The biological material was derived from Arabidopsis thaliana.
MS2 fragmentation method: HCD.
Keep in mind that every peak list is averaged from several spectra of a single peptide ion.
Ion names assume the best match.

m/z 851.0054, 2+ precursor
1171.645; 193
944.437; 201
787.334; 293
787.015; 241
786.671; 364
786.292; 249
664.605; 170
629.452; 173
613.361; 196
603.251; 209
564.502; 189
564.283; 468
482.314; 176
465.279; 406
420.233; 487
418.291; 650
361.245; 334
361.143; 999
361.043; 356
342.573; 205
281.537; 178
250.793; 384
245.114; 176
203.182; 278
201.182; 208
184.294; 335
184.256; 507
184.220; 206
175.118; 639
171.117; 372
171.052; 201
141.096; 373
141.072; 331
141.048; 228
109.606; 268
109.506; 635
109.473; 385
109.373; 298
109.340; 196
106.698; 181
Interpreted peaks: 175.118: y1; 418.291: b1; 465.279: y4-NH3; 482.314: y4; 944.437: y8
Possible identities: {"[iTRAQ8plex]-LILISTNC[Carbamidomethyl]PPLR": "probable"}
Modified residues: an iTRAQ 8-plex tag on the N-terminus and carbamidomethylation on C8
Chemical formula: C69[13C]7H133N20[15N]O20S
Monoisotopic mass: 1699.9962 Da
Explained intensity: 16%
Backbone bonds with an ion: 4 of 11
Protein: Large ribosomal subunit protein eL30y (RPL30B, Q8VZ19)
Order not shown by the fragments: S5-C8, P9-L11